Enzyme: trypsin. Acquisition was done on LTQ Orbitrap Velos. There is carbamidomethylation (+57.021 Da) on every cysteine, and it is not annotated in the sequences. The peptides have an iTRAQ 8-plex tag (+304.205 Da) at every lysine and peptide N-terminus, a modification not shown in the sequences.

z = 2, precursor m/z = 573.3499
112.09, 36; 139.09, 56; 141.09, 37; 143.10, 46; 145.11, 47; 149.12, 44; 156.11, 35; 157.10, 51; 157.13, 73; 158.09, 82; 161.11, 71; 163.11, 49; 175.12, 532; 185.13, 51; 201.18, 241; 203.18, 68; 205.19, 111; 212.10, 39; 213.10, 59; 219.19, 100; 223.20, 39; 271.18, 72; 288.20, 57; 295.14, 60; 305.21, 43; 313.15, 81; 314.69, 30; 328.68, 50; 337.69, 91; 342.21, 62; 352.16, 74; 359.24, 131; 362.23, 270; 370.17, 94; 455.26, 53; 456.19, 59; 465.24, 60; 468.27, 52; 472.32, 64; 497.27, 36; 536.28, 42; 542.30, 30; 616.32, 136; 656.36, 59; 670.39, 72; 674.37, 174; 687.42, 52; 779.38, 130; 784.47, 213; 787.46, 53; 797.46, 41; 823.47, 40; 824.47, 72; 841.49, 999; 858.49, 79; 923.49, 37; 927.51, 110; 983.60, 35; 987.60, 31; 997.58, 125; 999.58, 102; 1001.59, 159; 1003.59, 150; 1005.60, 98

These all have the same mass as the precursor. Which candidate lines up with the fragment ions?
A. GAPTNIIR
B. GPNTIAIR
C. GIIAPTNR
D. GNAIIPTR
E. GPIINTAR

B
Compare the matched b and y ions: 5 for A, 10 for B, 3 for C, 3 for D and 4 for E.

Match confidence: 99%
Peaks accounted for: y1 = 175.12, y2 = 288.20, y3 = 359.24, y4 = 472.32, y6 = 687.42, y7 = 784.47, b1 = 362.23, b4 = 674.37, b5 = 787.46, b6 = 858.49, y1-NH3 = 158.09, y2-NH3 = 271.18, y3-NH3 = 342.21, y6-NH3 = 670.39, b4-H2O = 656.36, int. IA-CO = 157.13, int. IA = 185.13, int. PN = 212.10, int. PNT-H2O = 295.14, int. PNT = 313.15, int. PNTIA = 497.27, imm R-NH3 = 112.09, cleaved tag = 305.21